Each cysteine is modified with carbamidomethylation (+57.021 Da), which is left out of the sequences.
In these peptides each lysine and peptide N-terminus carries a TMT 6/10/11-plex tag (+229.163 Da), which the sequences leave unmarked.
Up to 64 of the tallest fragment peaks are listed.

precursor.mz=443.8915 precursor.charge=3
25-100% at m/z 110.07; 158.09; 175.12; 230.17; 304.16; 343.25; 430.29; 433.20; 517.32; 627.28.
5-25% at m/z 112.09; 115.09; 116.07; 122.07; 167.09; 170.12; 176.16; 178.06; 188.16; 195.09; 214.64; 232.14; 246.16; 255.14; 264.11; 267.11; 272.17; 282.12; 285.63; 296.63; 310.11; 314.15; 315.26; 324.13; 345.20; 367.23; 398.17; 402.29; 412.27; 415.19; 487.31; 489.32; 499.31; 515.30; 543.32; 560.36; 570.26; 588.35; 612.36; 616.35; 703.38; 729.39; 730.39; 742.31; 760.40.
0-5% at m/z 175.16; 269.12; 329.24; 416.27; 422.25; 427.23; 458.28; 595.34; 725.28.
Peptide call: LSSAN[Deamidated]GHEER, very high
Modified residues: deamidation on N5 | Calculated monoisotopic mass: 1328.6523 Da | Precursor mass error: +0.2 ppm | Bonds covered: 9 of 9 | Organism: Homo sapiens | Measured neutral mass: 1328.653 Da
Peak labels:
m/z 175.12: y1
m/z 304.16: y2
m/z 433.20: y3
m/z 570.26: y4
m/z 285.63: y4++
m/z 627.28: y5
m/z 314.15: y5++
m/z 742.31: y6
m/z 343.25: b1
m/z 430.29: b2
m/z 517.32: b3
m/z 588.35: b4
m/z 703.38: b5
m/z 760.40: b6
m/z 158.09: y1-NH3
m/z 415.19: y3-H2O
m/z 725.28: y6-NH3
m/z 412.27: b2-H2O
m/z 499.31: b3-H2O
m/z 315.26: a1
m/z 402.29: a2
m/z 489.32: a3
m/z 560.36: a4
m/z 167.09: internal GH-CO
m/z 195.09: internal GH
m/z 267.11: internal HE
m/z 310.11: internal N[Deamidated]GH
m/z 324.13: internal GHE
m/z 110.07: imm. H
m/z 112.09: imm. R-NH3
m/z 230.17: intact tag

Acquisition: Biological source: Homo sapiens. Experimental condition: strain: KKU-213; material: biliary tract cancer cells; extract: whole proteome. The proteins underwent trypsin digestion. Mass spectrometer used: Q Exactive.